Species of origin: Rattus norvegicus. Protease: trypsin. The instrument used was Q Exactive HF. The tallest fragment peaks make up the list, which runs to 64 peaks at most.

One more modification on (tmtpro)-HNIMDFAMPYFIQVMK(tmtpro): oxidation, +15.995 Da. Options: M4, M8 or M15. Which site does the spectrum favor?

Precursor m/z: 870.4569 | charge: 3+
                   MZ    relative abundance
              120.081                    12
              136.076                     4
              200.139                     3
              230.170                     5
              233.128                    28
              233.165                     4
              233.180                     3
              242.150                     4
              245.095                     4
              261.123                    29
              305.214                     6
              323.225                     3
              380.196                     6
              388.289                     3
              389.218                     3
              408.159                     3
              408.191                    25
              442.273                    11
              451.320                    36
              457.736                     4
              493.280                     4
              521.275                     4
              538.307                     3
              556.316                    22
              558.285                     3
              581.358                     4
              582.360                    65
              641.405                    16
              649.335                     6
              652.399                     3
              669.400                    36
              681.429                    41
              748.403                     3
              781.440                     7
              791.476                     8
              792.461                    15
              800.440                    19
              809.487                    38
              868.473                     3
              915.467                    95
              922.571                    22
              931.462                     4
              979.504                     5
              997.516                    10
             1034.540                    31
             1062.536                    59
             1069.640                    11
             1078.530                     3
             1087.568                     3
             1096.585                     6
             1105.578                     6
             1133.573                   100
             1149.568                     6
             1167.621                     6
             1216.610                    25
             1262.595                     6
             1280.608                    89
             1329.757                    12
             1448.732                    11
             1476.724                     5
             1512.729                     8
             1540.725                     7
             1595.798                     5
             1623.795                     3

The modification is located at M8, i.e. (tmtpro)-HNIMDFAM(ox)PYFIQVMK(tmtpro). Placement on M8 fits b5 at 915.467, b6 at 1062.536 and b7 at 1133.573; placement on M4 does not. The fragment evidence, y2 at 582.360, y3 at 681.429 and b8 at 1280.608, agrees with M8 but not with M15.

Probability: 0.99
Fragment annotation: b7 at 1133.573, b5 at 915.467, b8 at 1280.608, y2 at 582.360, b6 at 1062.536, y3 at 681.429, y4 at 809.487, y1 at 451.320, b3 at 669.400, a6 at 1034.540, int. PY at 261.123, int. PY-CO at 233.128, b8-CH4SO at 1216.610, int. PYF at 408.191, y5 at 922.571, b2 at 556.316, b4 at 800.440, a3 at 641.405, y4-NH3 at 792.461, immonium F at 120.081, y8 at 1329.757, y6 at 1069.640, b1 at 442.273, a10 at 1512.729, y4-H2O at 791.476, b10 at 1540.725, a7 at 1105.578, int. PYFIQ at 649.335, intact tag at 305.214, b8-H2O at 1262.595, b10-CH4SO at 1476.724, int. PYFI at 521.275, immonium Y at 136.076, int. M(ox)P at 245.095, int. IQ at 242.150, b11-CH4SO at 1623.795, int. FIQ at 389.218, int. M(ox)PY at 408.159, b7-H2O^2 at 558.285, int. PYFIQV at 748.403, b2-H2O at 538.307